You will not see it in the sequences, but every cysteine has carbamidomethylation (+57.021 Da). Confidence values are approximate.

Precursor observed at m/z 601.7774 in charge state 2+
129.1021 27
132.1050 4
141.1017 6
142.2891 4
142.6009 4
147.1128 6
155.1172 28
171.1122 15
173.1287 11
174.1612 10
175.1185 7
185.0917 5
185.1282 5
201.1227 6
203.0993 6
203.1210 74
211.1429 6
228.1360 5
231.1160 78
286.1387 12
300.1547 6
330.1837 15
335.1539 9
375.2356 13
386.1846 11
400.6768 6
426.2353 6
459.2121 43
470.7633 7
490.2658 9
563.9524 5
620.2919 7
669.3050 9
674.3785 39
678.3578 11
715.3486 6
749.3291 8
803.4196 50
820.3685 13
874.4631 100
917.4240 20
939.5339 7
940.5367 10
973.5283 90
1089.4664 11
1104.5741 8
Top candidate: LGDPAEYAHMV - very strong, 99%
Molecular formula: C53H79N13O17S
Calculated monoisotopic mass: 1201.5438 Da
Precursor error: -2.9 ppm
Matched intensity: 26%
Bonds covered: 7 of 10
Neutral mass: 1201.540 Da
Termini: one end was not made by the enzyme
Interpreted peaks: 171.11 (b2); 231.12 (y2-H2O); 286.14 (b3); 386.18 (y3); 459.21 (y8^2); 620.29 (y5); 749.33 (y6); 820.37 (y7); 917.42 (y8); 1089.47 (y10)

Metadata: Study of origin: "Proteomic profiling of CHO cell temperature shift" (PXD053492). Source organism: Cricetulus griseus. The protease used was trypsin. The spectra come from Orbitrap Eclipse, and fragmentation was by HCD.